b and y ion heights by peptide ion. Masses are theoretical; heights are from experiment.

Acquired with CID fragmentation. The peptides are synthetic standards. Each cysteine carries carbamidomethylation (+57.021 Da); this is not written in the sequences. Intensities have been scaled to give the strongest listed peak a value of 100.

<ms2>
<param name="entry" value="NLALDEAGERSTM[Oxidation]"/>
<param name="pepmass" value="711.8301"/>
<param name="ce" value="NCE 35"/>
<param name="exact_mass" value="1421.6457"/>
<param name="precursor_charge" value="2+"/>
<mz_values>696.30 1011.40 1069.53 767.34 1257.61 1124.49 896.38 510.23 1195.53 1156.56 299.17 639.28 598.27 656.33 228.13 727.36 913.43 354.13 527.28 654.81 267.10 412.26 578.78 784.38 562.75 629.31 535.27 384.17 1308.61</mz_values>
<intensity_values>100.0 84.0 74.0 67.0 61.0 60.0 53.0 52.0 50.0 49.0 40.0 33.0 32.0 24.0 23.0 23.0 23.0 21.0 20.0 20.0 18.0 18.0 8.0 7.0 6.0 6.0 4.0 2.0 2.0</intensity_values>
<assignment>"y6" "y9" "b10" "y7" "b12" "y10" "y8" "y4" "y11" "b11" "b3" "y5" "y11++" "b6" "b2" "b7" "b9" "y3" "b5" "y12++" "y2" "b4" "b11++" "b8" "y10++" "b12++" "b10++" "y7++" "y12"</assignment>
</ms2>

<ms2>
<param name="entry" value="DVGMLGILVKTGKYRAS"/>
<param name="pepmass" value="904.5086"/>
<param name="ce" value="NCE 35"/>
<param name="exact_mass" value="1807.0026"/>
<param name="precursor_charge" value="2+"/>
<mz_values>847.00 1122.66 782.42 1009.58 851.99 1292.77 910.51 797.46 681.37 816.47 703.43 799.44 686.35 1127.65 496.25 573.27 1235.75 1405.85 646.89 624.35 768.95 272.12 403.16 1312.77 516.25 738.42 618.38 333.19 1184.67 505.29 561.84 656.89 1026.60 1593.91 455.76 1475.83</mz_values>
<intensity_values>100.0 74.0 66.0 54.0 45.0 44.0 43.0 36.0 35.0 30.0 24.0 20.0 19.0 14.0 13.0 12.0 12.0 12.0 10.0 7.0 7.0 6.0 6.0 6.0 5.0 5.0 4.0 3.0 3.0 2.0 2.0 2.0 2.0 2.0 1.0 1.0</intensity_values>
<assignment>"y16++" "y10" "y7" "y9" "b16++" "y12" "y8" "y15++" "y6" "b15++" "y13++" "b8" "b7" "b11" "y4" "b6" "y11" "y13" "y12++" "y5" "y14++" "b3" "b4" "b13" "b5" "b14++" "y11++" "y3" "b12" "y9++" "y10++" "b13++" "b10" "y15" "y8++" "b14"</assignment>
</ms2>

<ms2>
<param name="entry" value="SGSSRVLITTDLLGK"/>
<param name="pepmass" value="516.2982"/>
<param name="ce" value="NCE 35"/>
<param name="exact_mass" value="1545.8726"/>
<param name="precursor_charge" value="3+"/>
<mz_values>747.42 400.73 701.92 374.22 646.38 687.38 430.76 451.26 860.51 344.19 800.46 545.33 672.38 658.40 501.78 574.29 615.84 559.30 700.89 730.43 204.13 475.23 323.69 287.65 317.22 487.30 614.88 215.65 232.09 901.51 973.59</mz_values>
<intensity_values>100.0 55.0 49.0 43.0 43.0 40.0 37.0 36.0 34.0 32.0 25.0 22.0 21.0 16.0 14.0 12.0 11.0 9.0 9.0 9.0 7.0 7.0 5.0 4.0 4.0 4.0 3.0 2.0 2.0 2.0 2.0</intensity_values>
<assignment>"y7" "b8++" "y13++" "y7++" "y6" "b7" "y8++" "b9++" "y8" "b7++" "b8" "y5" "b13++" "y12++" "b10++" "b6" "b12++" "b11++" "b14++" "y14++" "y2" "b5" "y6++" "b6++" "y3" "y9++" "y11++" "y4++" "b3" "b9" "y9"</assignment>
</ms2>

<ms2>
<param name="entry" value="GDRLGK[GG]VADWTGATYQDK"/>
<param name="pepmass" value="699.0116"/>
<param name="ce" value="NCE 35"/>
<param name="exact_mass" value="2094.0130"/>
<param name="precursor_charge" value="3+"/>
<mz_values>782.37 657.33 883.42 606.81 654.31 513.77 456.26 883.94 1184.52 553.26 725.35 1069.49 592.76 741.40 840.47 974.96 1026.53 442.24 911.51 677.82 853.42 420.74 685.84 771.89 499.26 535.25 721.36 329.16 1255.56 628.28 371.20 390.20 262.14 798.89 827.40 917.45 961.99 327.66 1212.61</mz_values>
<intensity_values>100.0 61.0 52.0 41.0 34.0 33.0 27.0 25.0 18.0 17.0 17.0 17.0 16.0 16.0 16.0 15.0 15.0 14.0 13.0 11.0 11.0 10.0 10.0 10.0 9.0 8.0 8.0 7.0 7.0 5.0 4.0 4.0 3.0 3.0 3.0 3.0 2.0 1.0 1.0</intensity_values>
<assignment>"y7" "b11++" "y8" "b10++" "y5" "b9++" "b8++" "y15++" "y10" "y4" "y6" "y9" "y10++" "b6" "b7" "b17++" "b9" "b4" "b8" "y12++" "b15++" "b7++" "b12++" "b14++" "b5" "y9++" "b13++" "b3" "y11" "y11++" "b6++" "y3" "y2" "y13++" "y14++" "b16++" "y16++" "y5++" "b10"</assignment>
</ms2>

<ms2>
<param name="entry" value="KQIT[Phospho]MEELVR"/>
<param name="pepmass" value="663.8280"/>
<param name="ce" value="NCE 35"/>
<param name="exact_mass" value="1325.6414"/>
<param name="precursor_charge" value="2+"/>
<mz_values>645.36 776.40 516.31 387.27 599.78 1152.54 551.26 957.41 274.19 370.24 811.34 940.38 1070.50 257.16 1053.47 388.70 470.70 479.21 576.77 682.30 323.18 406.17 1198.55</mz_values>
<intensity_values>100.0 38.0 23.0 20.0 20.0 13.0 11.0 11.0 8.0 7.0 7.0 7.0 7.0 5.0 5.0 4.0 4.0 4.0 4.0 4.0 3.0 3.0 1.0</intensity_values>
<assignment>"y5" "y6" "y4" "y3" "y9++" "b9" "b4" "y7" "y2" "b3" "b6" "b7" "y8" "b2" "b8" "y6++" "b7++" "y7++" "b9++" "b5" "y5++" "b6++" "y9"</assignment>
</ms2>

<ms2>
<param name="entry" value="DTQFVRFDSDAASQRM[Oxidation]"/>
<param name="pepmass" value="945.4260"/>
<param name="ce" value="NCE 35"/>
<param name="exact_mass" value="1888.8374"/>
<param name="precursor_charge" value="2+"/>
<mz_values>887.91 1211.53 1009.47 679.32 881.38 862.90 894.45 1096.51 1353.61 1282.57 747.38 794.35 837.39 996.41 1143.47 773.36 1440.64</mz_values>
<intensity_values>100.0 62.6 49.4 45.8 30.1 18.1 6.0 6.0 4.8 3.6 2.4 2.4 2.4 2.4 2.4 1.2 1.2</intensity_values>
<assignment>"y15++" "b10" "b8" "y6" "y8" "b15++" "b7" "b9" "b12" "b11" "b6" "y7" "y14++" "y9" "y10" "y13++" "b13"</assignment>
</ms2>

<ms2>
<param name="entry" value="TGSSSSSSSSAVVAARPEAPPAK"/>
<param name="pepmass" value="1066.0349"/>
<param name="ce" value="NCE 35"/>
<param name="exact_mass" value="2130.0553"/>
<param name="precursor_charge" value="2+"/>
<mz_values>1007.56 1106.63 1719.81 865.49 936.53 1422.68 1648.78 412.26 709.39 483.29 1205.70 1025.44 1363.77 1276.74 987.00 1450.80 1124.51 856.45 899.97 943.48 1537.83 855.33 1624.87 992.98 1015.51 1195.54 1266.58 612.34 711.84 812.94 926.37 957.46 1816.87 315.20 594.24 603.35 682.39 725.90 768.30 769.42 860.41 1519.73 1711.90 681.27 824.89</mz_values>
<intensity_values>100.0 70.0 54.0 39.0 36.0 36.0 34.0 32.0 32.0 29.0 25.0 17.0 17.0 16.0 13.0 13.0 11.0 8.0 8.0 8.0 6.0 5.0 5.0 4.0 4.0 4.0 4.0 3.0 3.0 3.0 3.0 3.0 3.0 2.0 2.0 2.0 2.0 2.0 2.0 2.0 2.0 2.0 2.0 1.0 1.0</intensity_values>
<assignment>"y10" "y11" "b19" "y8" "y9" "b16" "b18" "y4" "y7" "y5" "y12" "b12" "y14" "y13" "y21++" "y15" "b13" "y18++" "y19++" "y20++" "y16" "b10" "y17" "b22++" "y22++" "b14" "b15" "y6" "b16++" "y17++" "b11" "b21++" "b20" "y3" "b7" "y12++" "y14++" "y15++" "b9" "y16++" "b19++" "b17" "y18" "b8" "b18++"</assignment>
</ms2>

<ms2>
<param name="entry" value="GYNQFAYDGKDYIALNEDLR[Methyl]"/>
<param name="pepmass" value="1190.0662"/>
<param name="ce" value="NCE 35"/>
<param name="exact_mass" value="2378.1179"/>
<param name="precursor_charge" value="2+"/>
<mz_values>1420.74 1535.77 844.45 1235.63 1120.60 1698.83 1769.87 959.39 1259.53 957.54 773.42 660.33 1080.02 1422.60 1719.80 1363.72 1606.72 1916.94 885.44 1023.00 1144.51 610.26 681.30 1833.84 1039.46 1161.56 1962.89 417.25 463.19 546.29 849.92 1016.41 682.36 768.34</mz_values>
<intensity_values>100.0 61.0 50.0 43.0 40.0 34.0 27.0 23.0 22.0 17.0 16.0 14.0 13.0 11.0 11.0 9.0 9.0 7.0 5.0 5.0 5.0 4.0 4.0 4.0 3.0 3.0 3.0 2.0 2.0 2.0 2.0 2.0 1.0 1.0</intensity_values>
<assignment>"y12" "y13" "y7" "y10" "y9" "y14" "y15" "b8" "b11" "y8" "y6" "y5" "y18++" "b12" "b15" "y11" "b14" "y16" "y15++" "y17++" "b10" "b5" "b6" "b16" "b18++" "y19++" "b17" "y3" "b4" "y4" "y14++" "b9" "y11++" "b13++"</assignment>
</ms2>

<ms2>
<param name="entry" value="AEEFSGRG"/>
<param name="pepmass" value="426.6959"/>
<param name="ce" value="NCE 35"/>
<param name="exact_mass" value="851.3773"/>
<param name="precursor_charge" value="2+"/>
<mz_values>652.30 201.09 523.26 376.19 330.13 289.16 389.18 391.18 477.20 564.23 326.66 232.14</mz_values>
<intensity_values>100.0 62.0 51.0 34.0 28.0 19.0 19.0 14.0 13.0 8.0 6.0 1.0</intensity_values>
<assignment>"y6" "b2" "y5" "y4" "b3" "y3" "b7++" "y7++" "b4" "b5" "y6++" "y2"</assignment>
</ms2>

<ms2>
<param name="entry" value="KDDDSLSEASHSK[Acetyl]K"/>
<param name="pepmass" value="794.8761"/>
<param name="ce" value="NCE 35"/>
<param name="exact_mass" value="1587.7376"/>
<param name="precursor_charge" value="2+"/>
<mz_values>730.83 1115.57 915.45 721.82 474.18 699.38 628.34 673.32 674.30 404.25 1185.50 359.16 890.37 1028.54 1230.60 961.41 541.31 1272.53 828.42 1048.44 761.33 1345.62 317.22 244.13 1460.65 615.80 1442.64 558.29 561.22 458.23 593.25 414.71 636.77 445.69 514.77 524.73</mz_values>
<intensity_values>100.0 69.0 59.0 53.0 50.0 44.0 32.0 31.0 31.0 29.0 27.0 18.0 18.0 18.0 18.0 17.0 14.0 14.0 13.0 11.0 10.0 10.0 9.0 8.0 8.0 7.0 7.0 6.0 5.0 4.0 4.0 2.0 2.0 1.0 1.0 1.0</intensity_values>
<assignment>"y13++" "y10" "y8" "b13++" "b4" "y6" "y5" "y12++" "b6" "y3" "b11" "b3" "b8" "y9" "y11" "b9" "y4" "b12" "y7" "b10" "b7" "y12" "y2" "b2" "y13" "y11++" "b13" "y10++" "b5" "y8++" "b11++" "y7++" "b12++" "b8++" "y9++" "b10++"</assignment>
</ms2>

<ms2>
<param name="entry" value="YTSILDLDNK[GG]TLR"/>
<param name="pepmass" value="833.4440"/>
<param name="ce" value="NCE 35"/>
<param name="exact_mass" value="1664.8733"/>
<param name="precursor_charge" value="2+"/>
<mz_values>1088.57 1201.65 860.46 701.39 745.43 973.54 693.35 657.87 806.43 631.39 389.25 746.39 601.33 751.91 921.46 487.27 1277.64 288.20 1491.77 465.23 578.32 1314.74 1035.50 1401.77 1378.68 265.12 430.73 544.79 639.32 352.15</mz_values>
<intensity_values>100.0 72.0 71.0 66.0 54.0 54.0 26.0 20.0 20.0 19.0 18.0 18.0 15.0 15.0 15.0 10.0 10.0 8.0 8.0 7.0 7.0 7.0 6.0 6.0 5.0 4.0 4.0 4.0 3.0 2.0</intensity_values>
<assignment>"y8" "y9" "y6" "y11++" "y5" "y7" "b6" "y10++" "b7" "y4" "y3" "b12++" "y9++" "y12++" "b8" "y7++" "b10" "y2" "b12" "b4" "b5" "y10" "b9" "y11" "b11" "b2" "y6++" "y8++" "b10++" "b3"</assignment>
</ms2>

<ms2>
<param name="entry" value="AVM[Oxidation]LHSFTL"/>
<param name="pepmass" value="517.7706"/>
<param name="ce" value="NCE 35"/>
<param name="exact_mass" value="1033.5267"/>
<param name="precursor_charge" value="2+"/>
<mz_values>452.22 903.44 802.39 233.15 864.43 568.29 432.72 717.39 318.15 467.25 171.11 401.70 431.23 482.25 604.31 380.22 655.32 359.20</mz_values>
<intensity_values>100.0 61.2 46.3 31.3 29.9 13.4 11.9 11.9 7.5 6.0 4.5 4.5 4.5 4.5 4.5 3.0 3.0 1.5</intensity_values>
<assignment>"b8++" "b8" "b7" "y2" "y7" "b5" "y7++" "y6" "b3" "y4" "b2" "b7++" "b4" "y8++" "y5" "y3" "b6" "y6++"</assignment>
</ms2>

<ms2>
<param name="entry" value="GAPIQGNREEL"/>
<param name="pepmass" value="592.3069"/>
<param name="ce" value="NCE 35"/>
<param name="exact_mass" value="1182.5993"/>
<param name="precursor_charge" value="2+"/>
<mz_values>526.76 528.28 717.35 462.24 923.47 467.26 845.41 226.12 546.29 660.33 794.43 339.20 423.21</mz_values>
<intensity_values>100.0 90.0 36.7 16.7 16.7 10.0 10.0 6.7 6.7 6.7 6.7 3.3 3.3</intensity_values>
<assignment>"b10++" "y9++" "y6" "b9++" "b9" "b5" "y7" "b3" "y4" "y5" "b8" "b4" "y7++"</assignment>
</ms2>

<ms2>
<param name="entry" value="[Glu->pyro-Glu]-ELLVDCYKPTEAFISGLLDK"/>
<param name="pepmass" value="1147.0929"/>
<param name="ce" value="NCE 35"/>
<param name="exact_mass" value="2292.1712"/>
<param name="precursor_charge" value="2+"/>
<mz_values>1290.69 871.45 1418.79 632.36 928.96 963.55 437.28 552.30 892.51 745.45 1401.67 978.49 1581.85 545.33 701.34 1035.03 338.21 375.22 709.90 1092.59 1330.63 1548.74 546.80 712.33 774.87 875.40 1193.64 1661.82 1856.91 488.31 831.42 874.93 1741.88 1918.96 791.43 1003.49 1100.54 1748.86</mz_values>
<intensity_values>100.0 38.0 18.0 16.0 14.0 12.0 11.0 10.0 8.0 7.0 7.0 6.0 6.0 5.0 5.0 5.0 4.0 4.0 4.0 4.0 4.0 4.0 3.0 3.0 3.0 3.0 3.0 3.0 3.0 2.0 2.0 2.0 2.0 2.0 1.0 1.0 1.0 1.0</intensity_values>
<assignment>"y12" "y15++" "y13" "y6" "y16++" "y9" "b4" "b5" "y8" "y7" "b12" "y17++" "y14" "y5" "b12++" "y18++" "b3" "y3" "y13++" "y10" "b11" "b13" "y10++" "b6" "b13++" "b7" "y11" "b14" "y16" "y4" "b14++" "b15++" "y15" "b17" "y14++" "b8" "b9" "b15"</assignment>
</ms2>